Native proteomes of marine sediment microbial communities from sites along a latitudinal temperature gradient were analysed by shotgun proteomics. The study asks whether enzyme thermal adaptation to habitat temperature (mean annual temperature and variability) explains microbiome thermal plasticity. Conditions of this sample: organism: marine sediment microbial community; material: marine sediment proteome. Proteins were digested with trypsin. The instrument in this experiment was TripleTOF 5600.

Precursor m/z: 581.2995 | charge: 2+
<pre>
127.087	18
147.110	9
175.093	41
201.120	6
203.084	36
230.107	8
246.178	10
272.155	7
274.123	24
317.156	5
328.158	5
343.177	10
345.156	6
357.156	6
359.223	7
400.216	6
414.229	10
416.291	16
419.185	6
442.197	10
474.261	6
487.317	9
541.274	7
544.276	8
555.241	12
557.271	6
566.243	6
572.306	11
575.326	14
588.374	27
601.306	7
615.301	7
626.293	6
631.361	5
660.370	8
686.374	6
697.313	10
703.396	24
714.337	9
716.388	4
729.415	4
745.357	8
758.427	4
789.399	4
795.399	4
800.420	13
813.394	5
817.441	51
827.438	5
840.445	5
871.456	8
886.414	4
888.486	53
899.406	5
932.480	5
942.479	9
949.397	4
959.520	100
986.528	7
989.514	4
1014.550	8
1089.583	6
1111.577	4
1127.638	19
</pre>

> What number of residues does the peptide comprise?
It contains 12 residues.

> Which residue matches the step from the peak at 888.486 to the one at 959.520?
The step is 71.034; alanine (A) has residue mass 71.037 and matches it.

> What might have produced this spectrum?
AMAANDTAGLVK, probability 0.99

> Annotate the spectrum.
y10 at 959.52, y9 at 888.49, y8 at 817.44, a2 at 175.09, b2 at 203.08, y6 at 588.37, b3 at 274.12, y7 at 703.40, y4 at 416.29, y8-NH3 at 800.42, parent-H2O(2+) at 572.31, y2 at 246.18, y10-NH3 at 942.48, y5 at 487.32, y9-NH3 at 871.46, y8-H2O(2+) at 400.22, b4 at 345.16, y7-NH3 at 686.37, b10-NH3 at 899.41

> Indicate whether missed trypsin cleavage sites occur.
None were missed.